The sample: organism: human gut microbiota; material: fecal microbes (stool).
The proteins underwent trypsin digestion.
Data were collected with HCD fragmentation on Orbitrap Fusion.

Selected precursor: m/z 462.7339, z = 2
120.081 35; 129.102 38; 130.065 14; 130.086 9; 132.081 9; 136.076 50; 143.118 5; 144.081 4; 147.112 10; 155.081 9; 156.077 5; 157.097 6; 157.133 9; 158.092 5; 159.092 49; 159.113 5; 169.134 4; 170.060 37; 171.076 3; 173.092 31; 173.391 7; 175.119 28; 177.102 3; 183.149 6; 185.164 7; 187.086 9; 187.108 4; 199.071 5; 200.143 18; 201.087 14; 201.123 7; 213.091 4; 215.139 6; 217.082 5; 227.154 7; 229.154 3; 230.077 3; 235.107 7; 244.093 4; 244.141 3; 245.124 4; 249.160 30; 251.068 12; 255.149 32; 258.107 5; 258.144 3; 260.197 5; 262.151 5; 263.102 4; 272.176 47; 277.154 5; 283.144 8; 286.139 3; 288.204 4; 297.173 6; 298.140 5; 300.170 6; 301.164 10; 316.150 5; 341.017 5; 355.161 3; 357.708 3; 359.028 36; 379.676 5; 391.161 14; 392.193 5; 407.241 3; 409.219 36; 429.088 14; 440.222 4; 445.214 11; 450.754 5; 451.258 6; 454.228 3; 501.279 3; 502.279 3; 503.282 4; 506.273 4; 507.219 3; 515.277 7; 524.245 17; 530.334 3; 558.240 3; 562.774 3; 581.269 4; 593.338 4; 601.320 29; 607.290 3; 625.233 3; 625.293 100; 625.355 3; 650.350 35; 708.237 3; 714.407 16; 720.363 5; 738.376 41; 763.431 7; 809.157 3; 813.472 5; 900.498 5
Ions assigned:
175.119 → y1 +R
262.151 → y2 +S
409.219 → y3 +F
524.245 → y4 +D
625.293 → y5 +T
738.376 → y6 +L
300.170 → b2 +WL
158.092 → y1-NH3
244.141 → y2-H2O
245.124 → y2-NH3
392.193 → y3-NH3
507.219 → y4-NH3
720.363 → y6-H2O
272.176 → a2
120.081 → F immonium
159.092 → W immonium
Best candidate: WLTDFSR [99%]
Modifications: none
Elemental formula: C43H61N11O12
Calculated monoisotopic mass: 923.4501 Da
Mass error: +3.4 ppm
Backbone bonds with an ion: 6 of 6
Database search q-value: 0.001
Measured neutral mass: 923.453 Da
Order not shown by the fragments: none